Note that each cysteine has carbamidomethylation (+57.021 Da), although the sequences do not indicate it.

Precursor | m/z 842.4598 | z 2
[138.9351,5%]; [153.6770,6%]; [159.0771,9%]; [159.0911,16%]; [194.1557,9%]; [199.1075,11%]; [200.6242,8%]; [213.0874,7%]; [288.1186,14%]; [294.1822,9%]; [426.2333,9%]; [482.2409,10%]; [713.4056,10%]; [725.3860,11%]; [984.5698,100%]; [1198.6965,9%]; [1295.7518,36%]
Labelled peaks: [(984.57, "y10"), (1198.70, "y12"), (1295.75, "y13"), (159.08, "b2"), (288.12, "b3"), (199.11, "int(TP)"), (426.23, "int(PLGSA)")]
Best match: SAETPTIPLGSAVEAIK, probability 90%
PTMs: none; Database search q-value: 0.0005; Source protein: MICOS complex subunit MIC60 (IMMT, Q16891); Protein positions: 584-600; Peptide ends: one end was not made by the enzyme; Order taken from the database: S1-A2, T6-I7, P8-K17

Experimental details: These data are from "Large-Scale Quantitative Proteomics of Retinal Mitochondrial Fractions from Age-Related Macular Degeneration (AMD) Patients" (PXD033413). The sample analysed here came from Homo sapiens. Sample conditions: material: retinal pigment epithelium, organelle-enriched fraction; clinical group: early AMD (Minnesota Grading System stage 2). Digestion enzyme: trypsin. The spectra were recorded on Orbitrap Fusion Lumos.